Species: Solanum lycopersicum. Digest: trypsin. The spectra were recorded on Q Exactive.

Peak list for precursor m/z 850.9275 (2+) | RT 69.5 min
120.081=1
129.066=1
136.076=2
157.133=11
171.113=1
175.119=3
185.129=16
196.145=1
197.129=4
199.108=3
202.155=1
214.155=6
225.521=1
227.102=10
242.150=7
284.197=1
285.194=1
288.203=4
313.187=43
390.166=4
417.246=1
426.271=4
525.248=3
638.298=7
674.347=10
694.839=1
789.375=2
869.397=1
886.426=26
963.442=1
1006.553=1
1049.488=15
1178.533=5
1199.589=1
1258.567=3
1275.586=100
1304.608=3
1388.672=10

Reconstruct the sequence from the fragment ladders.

The precursor's neutral mass is 1699.840 Da, given m/z 850.9275 and charge 2+.

Take water plus a proton (19.018) as the start and read the y series from the C-terminus:
y1 175.119: +156.101 = R
y2 288.203: +113.084 = L/I
y3 417.246: +129.043 = E
y5 674.347: +257.101 = a mass that would fit A + W, or C(+57.02) + P, or E + Q
y6 789.375: +115.028 = D
y7 886.426: +97.051 = P
y8 1049.488: +163.062 = Y
y9 1178.533: +129.045 = E
y10 1275.586: +97.053 = P
y11 1388.672: +113.086 = L/I
Whole peptide (MH+) minus the last y ion: 312.18 = a gap (residues unknown)

For the b series, read from the N-terminus and start from a proton (1.007):
b2 185.129: +184.122 = a mass that would fit A + L/I
b3 313.187: +128.058 = Q
b4 426.271: +113.084 = L/I

Partial sequence: (184.122 Da)QLPEYPD(257.101 Da)ELR. Any L could be I.

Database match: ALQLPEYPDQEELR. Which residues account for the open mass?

184.122 Da is AL, whose residues add up to 184.121.
257.101 Da is QE, whose residues add up to 257.101.
Calculated mass 1699.842 Da; observed 1699.840 Da.

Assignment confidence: very strong, 99%
Peak annotations: 175.119 y1, 288.203 y2, 417.246 y3, 674.347 y5, 789.375 y6, 886.426 y7, 1049.488 y8, 525.248 y8^2, 1178.533 y9, 1275.586 y10, 638.298 y10^2, 1388.672 y11, 694.839 y11^2, 185.129 b2, 313.187 b3, 426.271 b4, 869.397 y7-NH3, 1258.567 y10-NH3, 157.133 a2, 285.194 a3, 199.108 internal PE-CO, 214.155 internal LQ-CO, 227.102 internal PE, 242.150 internal LQ, 390.166 internal PEY, 136.076 immonium Y